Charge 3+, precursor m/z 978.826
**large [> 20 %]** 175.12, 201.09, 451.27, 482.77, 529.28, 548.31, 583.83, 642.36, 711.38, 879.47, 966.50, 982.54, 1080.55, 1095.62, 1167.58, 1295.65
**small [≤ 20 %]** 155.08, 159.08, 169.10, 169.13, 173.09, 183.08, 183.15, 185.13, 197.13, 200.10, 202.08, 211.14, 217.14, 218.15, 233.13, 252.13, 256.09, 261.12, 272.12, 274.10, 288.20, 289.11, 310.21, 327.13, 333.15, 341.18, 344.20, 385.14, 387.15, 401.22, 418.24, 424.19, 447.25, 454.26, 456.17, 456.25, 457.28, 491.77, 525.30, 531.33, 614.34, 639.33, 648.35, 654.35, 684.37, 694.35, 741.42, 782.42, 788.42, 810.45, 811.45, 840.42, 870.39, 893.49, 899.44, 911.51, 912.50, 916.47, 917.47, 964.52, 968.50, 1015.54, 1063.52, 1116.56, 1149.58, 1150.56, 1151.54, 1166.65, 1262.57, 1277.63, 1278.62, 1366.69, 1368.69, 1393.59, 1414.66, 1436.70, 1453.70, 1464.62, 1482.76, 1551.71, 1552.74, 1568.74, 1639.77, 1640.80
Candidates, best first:
* LPVFGQPATALAEADSAQSNSPAPYYLR | 0.99
Intensity explained: 74% | Protein's organism: Ruegeria pomeroyi | Precursor neutral mass: 2933.456 Da | Order not shown by the fragments: L1-P2, G5-Q6, P7-A8, P24-Y25
Fragment annotation: 155.08 -> int. AT-H2O | 159.08 -> int. SA | 169.10 -> int. PA | 169.13 -> int. PV-CO | 173.09 -> int. AT | 175.12 -> y1 | 183.08 -> int. AE-H2O | 183.15 -> a2 | 185.13 -> int. AL | 197.13 -> int. PV | 200.10 -> int. AQ | 201.09 -> int. AE | 202.08 -> int. SN | 211.14 -> b2 | 233.13 -> int. PY-CO | 256.09 -> int. ADS-H2O | 261.12 -> int. PY | 272.12 -> int. AEA | 274.10 -> int. ADS | 288.20 -> y2 | 289.11 -> int. SNS | 310.21 -> b3 | 333.15 -> int. FGQ | 341.18 -> int. PATA | 344.20 -> int. PVF | 387.15 -> int. AEAD | 401.22 -> int. PVFG | 424.19 -> int. PYY | 451.27 -> y3 | 454.26 -> int. PATAL | 457.28 -> b4 | 525.30 -> int. PATALA | 529.28 -> int. PVFGQ | 642.36 -> b6 | 694.35 -> y5-NH3 | 711.38 -> y5 | 782.42 -> y6 | 810.45 -> b8 | 879.47 -> y7 | 893.49 -> b9-H2O | 911.51 -> b9 | 964.52 -> b10-H2O | 966.50 -> y8 | 982.54 -> b10 | 1063.52 -> y9-NH3 | 1080.55 -> y9 | 1095.62 -> b11 | 1149.58 -> y10-H2O | 1150.56 -> y10-NH3 | 1166.65 -> b12 | 1167.58 -> y10 | 1277.63 -> y11-H2O | 1278.62 -> y11-NH3 | 1295.65 -> y11 | 1366.69 -> y12 | 1436.70 -> y13-NH3 | 1453.70 -> y13 | 1551.71 -> y14-NH3 | 1568.74 -> y14 | 1639.77 -> y15
Likely also present: MLSEEEQRQMMAQMMAQQNQAEQAAVQAEAVAEAK, charge 4, m/z 977.95; its peaks: 218.15 -> y2 | 916.47 -> y9 | 1015.54 -> y10 | 1393.59 -> b11 | 1464.62 -> b12

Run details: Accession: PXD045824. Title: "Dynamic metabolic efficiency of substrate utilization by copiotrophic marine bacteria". Species in the dataset: Alteromonas macleodii and Ruegeria pomeroyi DSS-3. Conditions of this sample: strain: DSS-3; material: cells; medium: acetate. Proteins were digested with trypsin. Mass spectrometer: Orbitrap Fusion.